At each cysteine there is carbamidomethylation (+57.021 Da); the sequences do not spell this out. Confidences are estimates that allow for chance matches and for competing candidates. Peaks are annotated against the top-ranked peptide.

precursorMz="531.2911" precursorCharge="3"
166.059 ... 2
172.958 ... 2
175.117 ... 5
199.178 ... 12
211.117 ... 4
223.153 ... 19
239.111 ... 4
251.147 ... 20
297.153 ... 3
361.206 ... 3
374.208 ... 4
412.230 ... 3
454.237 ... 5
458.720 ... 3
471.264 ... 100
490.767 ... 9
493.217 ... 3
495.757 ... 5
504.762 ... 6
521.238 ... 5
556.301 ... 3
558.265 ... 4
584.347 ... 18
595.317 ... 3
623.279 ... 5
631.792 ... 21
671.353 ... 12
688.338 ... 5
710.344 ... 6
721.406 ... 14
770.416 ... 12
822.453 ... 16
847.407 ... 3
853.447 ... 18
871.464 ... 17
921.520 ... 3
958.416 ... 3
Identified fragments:
471.264,y5
251.147,b2
223.153,a2
584.347,y6
853.447,b8-H2O
871.464,b8
822.453,y8
721.406,y7
770.416,b7
671.353,b6
504.762,b9(2+)
175.117,y1
495.757,b9-H2O(2+)
454.237,y5-NH3
211.117,TH-CO internal
558.265,b5
239.111,TH internal
374.208,y4
297.153,PAGA internal
921.520,y9
361.206,y7(2+)
Possible sequences:
  HLGYSLVTHIPAGAR	0.99
PTMs: none
Theoretical neutral mass: 1590.8631 Da
Precursor error: -7.3 ppm
Intensity explained: 77%
Bonds covered: 9 of 14
Protein's organism: Mus musculus
Peptide ends: one end was not made by the enzyme
Stretches of unproven order: H1-L2, G3-S5, A12-A14

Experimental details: The enzyme used for digestion was trypsin. Fragmentation: HCD; instrument: Q Exactive.